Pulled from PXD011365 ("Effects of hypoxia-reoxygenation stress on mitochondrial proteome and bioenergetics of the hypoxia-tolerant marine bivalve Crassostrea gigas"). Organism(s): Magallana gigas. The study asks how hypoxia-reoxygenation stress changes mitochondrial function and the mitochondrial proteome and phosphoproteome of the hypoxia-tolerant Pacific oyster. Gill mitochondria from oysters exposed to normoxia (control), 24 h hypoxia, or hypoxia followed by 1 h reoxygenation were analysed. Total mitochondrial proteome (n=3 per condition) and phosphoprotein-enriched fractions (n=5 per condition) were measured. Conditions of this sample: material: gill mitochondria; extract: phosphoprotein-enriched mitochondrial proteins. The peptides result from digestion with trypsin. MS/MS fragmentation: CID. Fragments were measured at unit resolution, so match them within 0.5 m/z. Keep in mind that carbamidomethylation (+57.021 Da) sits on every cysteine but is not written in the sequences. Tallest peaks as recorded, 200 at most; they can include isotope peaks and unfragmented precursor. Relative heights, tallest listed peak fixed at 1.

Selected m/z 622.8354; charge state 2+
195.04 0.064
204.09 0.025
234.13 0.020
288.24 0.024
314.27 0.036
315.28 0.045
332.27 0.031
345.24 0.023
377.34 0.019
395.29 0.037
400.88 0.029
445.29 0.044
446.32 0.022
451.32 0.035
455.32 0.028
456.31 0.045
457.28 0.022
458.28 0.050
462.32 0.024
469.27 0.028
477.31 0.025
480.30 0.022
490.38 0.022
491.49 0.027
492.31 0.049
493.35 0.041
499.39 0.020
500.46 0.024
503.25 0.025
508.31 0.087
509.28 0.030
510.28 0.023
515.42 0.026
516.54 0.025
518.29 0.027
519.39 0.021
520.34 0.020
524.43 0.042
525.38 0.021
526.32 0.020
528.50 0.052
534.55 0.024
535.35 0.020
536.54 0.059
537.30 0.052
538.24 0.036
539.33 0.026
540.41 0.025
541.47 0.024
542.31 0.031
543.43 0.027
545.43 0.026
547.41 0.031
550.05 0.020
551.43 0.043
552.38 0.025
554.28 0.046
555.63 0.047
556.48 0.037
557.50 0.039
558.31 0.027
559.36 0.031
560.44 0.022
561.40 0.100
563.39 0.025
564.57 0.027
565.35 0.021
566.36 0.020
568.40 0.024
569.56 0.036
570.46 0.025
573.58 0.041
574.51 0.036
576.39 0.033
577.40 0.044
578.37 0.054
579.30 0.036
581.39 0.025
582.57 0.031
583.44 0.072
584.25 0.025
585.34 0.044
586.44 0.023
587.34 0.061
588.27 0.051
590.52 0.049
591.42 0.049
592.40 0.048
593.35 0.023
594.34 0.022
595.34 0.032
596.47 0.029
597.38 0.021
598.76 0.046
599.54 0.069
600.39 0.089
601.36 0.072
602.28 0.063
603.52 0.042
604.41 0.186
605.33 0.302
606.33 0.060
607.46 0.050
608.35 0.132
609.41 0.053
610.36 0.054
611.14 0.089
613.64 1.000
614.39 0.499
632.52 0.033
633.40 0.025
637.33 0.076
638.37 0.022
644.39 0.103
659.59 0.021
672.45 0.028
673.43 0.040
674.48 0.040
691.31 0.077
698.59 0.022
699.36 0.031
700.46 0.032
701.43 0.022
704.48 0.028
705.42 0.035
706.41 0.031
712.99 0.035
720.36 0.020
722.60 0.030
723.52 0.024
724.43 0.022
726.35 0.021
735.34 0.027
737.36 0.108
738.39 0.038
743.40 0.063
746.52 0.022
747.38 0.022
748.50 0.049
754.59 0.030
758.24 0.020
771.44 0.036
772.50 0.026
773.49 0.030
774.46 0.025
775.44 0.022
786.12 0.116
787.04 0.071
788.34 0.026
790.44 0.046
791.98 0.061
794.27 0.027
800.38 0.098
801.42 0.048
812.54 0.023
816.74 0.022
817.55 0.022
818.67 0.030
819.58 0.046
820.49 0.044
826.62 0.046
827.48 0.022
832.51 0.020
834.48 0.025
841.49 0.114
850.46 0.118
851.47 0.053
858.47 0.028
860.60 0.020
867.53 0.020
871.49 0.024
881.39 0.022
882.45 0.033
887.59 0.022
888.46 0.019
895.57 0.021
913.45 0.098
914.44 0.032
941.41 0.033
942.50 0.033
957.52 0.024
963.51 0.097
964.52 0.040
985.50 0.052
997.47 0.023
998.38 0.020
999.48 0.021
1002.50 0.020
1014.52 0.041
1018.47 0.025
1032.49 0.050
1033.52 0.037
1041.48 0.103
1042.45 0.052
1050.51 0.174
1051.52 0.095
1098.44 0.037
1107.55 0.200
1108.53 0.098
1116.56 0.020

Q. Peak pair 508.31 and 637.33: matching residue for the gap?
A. They sit 129.02 apart, and that matches glutamate (E) (residue mass 129.04).

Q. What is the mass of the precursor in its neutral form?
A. Take the m/z, subtract 1.00728, multiply what remains by 2, and you get 1243.656 Da.

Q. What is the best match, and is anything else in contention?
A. HGSLLEYLQGK
Match confidence: 99%

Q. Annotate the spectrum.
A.
- 195.04: b2
- 204.09: y2
- 445.29: y4
- 508.31: b5
- 509.28: b5 isotope
- 608.35: y5
- 609.41: y5 isotope
- 613.64: precursor-H2O^2
- 637.33: b6
- 638.37: b6 isotope
- 737.36: y6
- 738.39: y6 isotope
- 800.38: b7
- 801.42: b7 isotope
- 850.46: y7
- 851.47: y7 isotope
- 913.45: b8
- 914.44: b8 isotope
- 963.51: y8
- 964.52: y8 isotope
- 1041.48: b9
- 1042.45: b9 isotope
- 1050.51: y9
- 1051.52: y9 isotope
- 1107.55: y10
- 1108.53: y10 isotope

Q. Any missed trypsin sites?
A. No missed sites.

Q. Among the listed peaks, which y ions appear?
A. y2, y4, y5, y6, y7, y8, y9 and y10.

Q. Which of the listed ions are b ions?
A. b2, b5, b6, b7, b8 and b9.